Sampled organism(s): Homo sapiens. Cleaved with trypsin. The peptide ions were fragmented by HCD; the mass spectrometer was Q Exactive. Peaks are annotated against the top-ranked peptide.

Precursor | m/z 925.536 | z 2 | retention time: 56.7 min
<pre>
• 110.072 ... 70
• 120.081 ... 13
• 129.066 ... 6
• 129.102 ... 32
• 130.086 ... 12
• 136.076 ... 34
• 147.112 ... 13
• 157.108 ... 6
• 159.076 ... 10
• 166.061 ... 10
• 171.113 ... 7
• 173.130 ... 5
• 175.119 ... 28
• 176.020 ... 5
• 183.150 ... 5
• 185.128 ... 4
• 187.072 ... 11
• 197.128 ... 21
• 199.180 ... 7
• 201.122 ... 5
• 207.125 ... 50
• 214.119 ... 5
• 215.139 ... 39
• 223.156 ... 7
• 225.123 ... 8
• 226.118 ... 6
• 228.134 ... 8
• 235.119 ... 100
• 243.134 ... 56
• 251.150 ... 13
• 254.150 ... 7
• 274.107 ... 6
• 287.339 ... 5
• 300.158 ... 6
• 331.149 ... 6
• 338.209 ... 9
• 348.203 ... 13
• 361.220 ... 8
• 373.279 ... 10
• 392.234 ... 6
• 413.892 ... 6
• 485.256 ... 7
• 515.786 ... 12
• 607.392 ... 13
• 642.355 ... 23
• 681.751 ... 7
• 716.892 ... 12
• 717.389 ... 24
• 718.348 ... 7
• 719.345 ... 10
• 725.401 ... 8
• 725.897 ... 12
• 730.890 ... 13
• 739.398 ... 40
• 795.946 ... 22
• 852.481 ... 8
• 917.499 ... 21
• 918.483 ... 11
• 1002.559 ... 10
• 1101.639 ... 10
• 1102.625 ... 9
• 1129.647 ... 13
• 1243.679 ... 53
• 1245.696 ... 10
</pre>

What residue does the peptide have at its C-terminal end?
Lysine, written K.

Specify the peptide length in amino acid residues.
The peptide is 16 residues long.

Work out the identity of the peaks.
y1 +K (147.112) | y3 +LL (373.279) | y5 +PH (607.392) | b6 (642.355) | b9²⁺ +FQI (515.786) | b11 +VN (1243.679) | b13²⁺ +PH (739.398) | b14²⁺ +L (795.946) | b15²⁺ +L (852.481) | y1-H2O (129.102) | y1-NH3 (130.086) | b13-NH3²⁺ (730.890) | int(PHL) (348.203) | imm(H) (110.072) | imm(F) (120.081)

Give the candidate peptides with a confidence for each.
* RVLSGEFQIVNPHLLK 0.99

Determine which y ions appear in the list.
y1, y3 and y5.

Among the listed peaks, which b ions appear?
b6, b9, b11, b13, b14 and b15.

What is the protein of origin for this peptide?
Ribonucleoside-diphosphate reductase large subunit (RRM1, P23921), residues 628 to 643.

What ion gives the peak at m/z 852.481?
What appears at m/z 852.481 is b15²⁺, namely the first 15 residues (RVLSGEFQIVNPHLL), charge 2+.